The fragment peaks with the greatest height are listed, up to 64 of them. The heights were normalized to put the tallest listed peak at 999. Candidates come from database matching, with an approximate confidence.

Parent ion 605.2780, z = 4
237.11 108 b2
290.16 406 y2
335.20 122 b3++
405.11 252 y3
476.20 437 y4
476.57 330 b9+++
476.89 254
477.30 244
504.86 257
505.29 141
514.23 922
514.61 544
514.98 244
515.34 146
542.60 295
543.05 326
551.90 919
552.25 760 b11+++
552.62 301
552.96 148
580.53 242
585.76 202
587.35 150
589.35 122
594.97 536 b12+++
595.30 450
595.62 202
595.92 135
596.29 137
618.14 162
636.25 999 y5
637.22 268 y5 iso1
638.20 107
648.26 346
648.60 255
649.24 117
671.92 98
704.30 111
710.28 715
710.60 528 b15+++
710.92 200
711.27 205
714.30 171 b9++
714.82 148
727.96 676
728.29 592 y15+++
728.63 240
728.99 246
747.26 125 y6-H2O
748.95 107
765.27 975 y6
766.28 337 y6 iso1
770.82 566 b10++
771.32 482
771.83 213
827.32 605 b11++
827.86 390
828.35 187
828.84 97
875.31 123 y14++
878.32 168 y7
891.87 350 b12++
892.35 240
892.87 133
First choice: VHK(tmtpro)EC(cam)C(cam)HGDLLEC(cam)ADDR, confident, 99%
Molecular formula: C91[13C]7H157N29[15N]2O34S3
Calculated monoisotopic mass: 2417.0847 Da
Explained intensity: 42%
Bonds covered: 9 of 16
Species: Bos taurus
Order not fixed by the main ion series: V1-H2, E4-D9, D16-R17

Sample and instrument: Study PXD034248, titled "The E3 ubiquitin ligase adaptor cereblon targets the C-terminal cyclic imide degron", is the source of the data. The sample was obtained from Homo sapiens. Digestion enzyme: trypsin. Frag. method: CID. Fragments were measured at unit resolution, so match them within 0.5 m/z.